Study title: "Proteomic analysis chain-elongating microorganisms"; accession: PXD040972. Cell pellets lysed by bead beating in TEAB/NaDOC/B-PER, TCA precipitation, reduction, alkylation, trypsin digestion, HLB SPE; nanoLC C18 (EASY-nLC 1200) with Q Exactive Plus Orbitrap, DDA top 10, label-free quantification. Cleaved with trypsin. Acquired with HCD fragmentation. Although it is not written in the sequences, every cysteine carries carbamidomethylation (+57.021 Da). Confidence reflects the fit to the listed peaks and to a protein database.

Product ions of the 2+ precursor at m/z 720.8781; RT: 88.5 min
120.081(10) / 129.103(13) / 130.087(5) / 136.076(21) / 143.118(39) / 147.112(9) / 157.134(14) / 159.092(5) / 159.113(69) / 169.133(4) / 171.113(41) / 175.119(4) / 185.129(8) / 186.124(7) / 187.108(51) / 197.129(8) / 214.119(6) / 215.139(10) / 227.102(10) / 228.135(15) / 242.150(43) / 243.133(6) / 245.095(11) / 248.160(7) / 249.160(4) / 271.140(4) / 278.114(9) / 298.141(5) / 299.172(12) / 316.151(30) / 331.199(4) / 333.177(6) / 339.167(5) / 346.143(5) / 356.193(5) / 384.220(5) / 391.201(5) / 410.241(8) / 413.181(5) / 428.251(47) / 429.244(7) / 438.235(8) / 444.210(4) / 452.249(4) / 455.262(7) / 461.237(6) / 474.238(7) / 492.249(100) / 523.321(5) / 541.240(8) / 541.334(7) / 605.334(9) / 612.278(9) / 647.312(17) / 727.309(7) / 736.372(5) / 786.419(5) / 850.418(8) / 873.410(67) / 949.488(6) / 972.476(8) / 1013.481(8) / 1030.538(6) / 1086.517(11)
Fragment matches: {"y1": 147.112, "y3": 333.177, "y4": 461.237, "y5": 647.312, "y7": 873.410, "y8": 972.476, "y9": 1086.517, "b2": 171.113, "b3": 242.150, "y1-H2O": 129.103, "y1-NH3": 130.087, "y3-NH3": 316.151, "y4-NH3": 444.210, "b5-NH3": 452.249, "a2": 143.118, "internal AIN": 299.172, "internal PEW": 413.181, "internal PEWQ": 541.240, "internal PEWQA": 612.278, "internal PEWQAD": 727.309, "immonium W": 159.092}
First choice: GIAINVPEWQADK
How sure: 0.99
Modifications: none
Calculated monoisotopic mass: 1439.7409 Da
Bond coverage: 9 of 12
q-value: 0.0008